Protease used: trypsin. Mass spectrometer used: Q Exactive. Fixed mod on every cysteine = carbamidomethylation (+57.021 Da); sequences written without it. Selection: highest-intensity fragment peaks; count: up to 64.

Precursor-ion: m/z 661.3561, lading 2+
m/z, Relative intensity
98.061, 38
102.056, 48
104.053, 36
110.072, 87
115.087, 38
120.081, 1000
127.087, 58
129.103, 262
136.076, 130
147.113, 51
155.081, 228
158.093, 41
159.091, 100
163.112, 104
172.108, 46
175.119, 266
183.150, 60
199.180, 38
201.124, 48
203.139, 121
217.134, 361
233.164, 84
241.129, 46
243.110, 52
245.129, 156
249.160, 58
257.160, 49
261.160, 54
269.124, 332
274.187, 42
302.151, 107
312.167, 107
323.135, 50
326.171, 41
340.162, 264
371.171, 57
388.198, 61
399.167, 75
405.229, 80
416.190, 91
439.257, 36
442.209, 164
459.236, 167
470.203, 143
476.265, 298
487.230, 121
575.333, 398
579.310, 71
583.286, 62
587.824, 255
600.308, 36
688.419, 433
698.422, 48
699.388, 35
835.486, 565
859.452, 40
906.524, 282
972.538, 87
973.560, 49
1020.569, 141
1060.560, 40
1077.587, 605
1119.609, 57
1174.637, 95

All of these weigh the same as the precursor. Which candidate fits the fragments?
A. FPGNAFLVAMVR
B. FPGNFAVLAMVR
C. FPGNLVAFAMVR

A - FPGNAFLVAMVR.

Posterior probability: 99%
Marked peaks:
175.119: y1
274.187: y2
405.229: y3
476.265: y4
575.333: y5
688.419: y6
835.486: y7
906.524: y8
1020.569: y9
1077.587: y10
1174.637: y11
587.824: y11^2
245.129: b2
302.151: b3
416.190: b4
487.230: b5
158.093: y1-NH3
257.160: y2-NH3
388.198: y3-NH3
459.236: y4-NH3
1060.560: y10-NH3
579.310: y11-NH3^2
399.167: b4-NH3
470.203: b5-NH3
217.134: a2
127.087: int PG-CO
155.081: int PG
233.164: int FL-CO
243.110: int GNA
261.160: int FL
269.124: int PGN
340.162: int PGNA
104.053: M immonium
120.081: F immonium